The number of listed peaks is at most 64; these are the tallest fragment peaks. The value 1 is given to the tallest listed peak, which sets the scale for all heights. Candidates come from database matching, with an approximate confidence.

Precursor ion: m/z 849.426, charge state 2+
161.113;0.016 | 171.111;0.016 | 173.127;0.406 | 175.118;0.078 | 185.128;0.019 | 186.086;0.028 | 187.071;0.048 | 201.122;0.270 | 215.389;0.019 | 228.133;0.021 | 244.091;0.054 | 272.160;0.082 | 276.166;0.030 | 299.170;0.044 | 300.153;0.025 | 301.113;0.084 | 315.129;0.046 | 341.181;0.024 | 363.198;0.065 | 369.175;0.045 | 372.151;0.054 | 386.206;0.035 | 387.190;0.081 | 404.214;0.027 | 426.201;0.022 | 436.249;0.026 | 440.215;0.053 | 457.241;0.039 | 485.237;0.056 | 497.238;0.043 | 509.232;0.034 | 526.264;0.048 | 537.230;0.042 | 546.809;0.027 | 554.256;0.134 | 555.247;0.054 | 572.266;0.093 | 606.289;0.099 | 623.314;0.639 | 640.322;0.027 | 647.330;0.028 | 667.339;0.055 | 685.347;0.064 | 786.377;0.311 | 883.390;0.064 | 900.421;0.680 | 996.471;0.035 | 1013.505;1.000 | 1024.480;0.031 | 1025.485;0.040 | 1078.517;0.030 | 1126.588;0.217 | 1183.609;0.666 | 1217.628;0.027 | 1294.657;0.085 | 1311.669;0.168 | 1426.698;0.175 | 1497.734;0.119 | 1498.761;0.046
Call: SLADQGIINYPYSTR (prob. 0.99)
Formula: C75H116N20O25
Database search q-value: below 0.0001
Measured neutral mass: 1696.837 Da
Stretches of unproven order: S1-L2
What each peak is:
int. GI	171.11
a2	173.13
y1	175.12
int. LA	185.13
int. QG	186.09
int. AD	187.07
b2	201.12
int. IN	228.13
int. DQ	244.09
b3	272.16
y2	276.17
int. QGI	299.17
int. LAD	300.15
int. DQG	301.11
int. ADQ	315.13
y3	363.20
b4-H2O	369.18
int. ADQG	372.15
b4	387.19
b5-H2O	497.24
y4-NH3	509.23
y4	526.26
b6-H2O	554.26
b6	572.27
y5-NH3	606.29
y5	623.31
y11-H2O²⁺	647.33
b7-H2O	667.34
b7	685.35
y6	786.38
y7-NH3	883.39
y7	900.42
y8-NH3	996.47
y8	1013.51
y9	1126.59
y10	1183.61
y11	1311.67
y12	1426.70
y13	1497.73

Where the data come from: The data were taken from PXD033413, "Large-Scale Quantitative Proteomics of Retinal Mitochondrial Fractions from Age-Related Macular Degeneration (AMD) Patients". Organism: Homo sapiens. The digesting enzyme was trypsin. For these measurements the instrument was Orbitrap Fusion Lumos.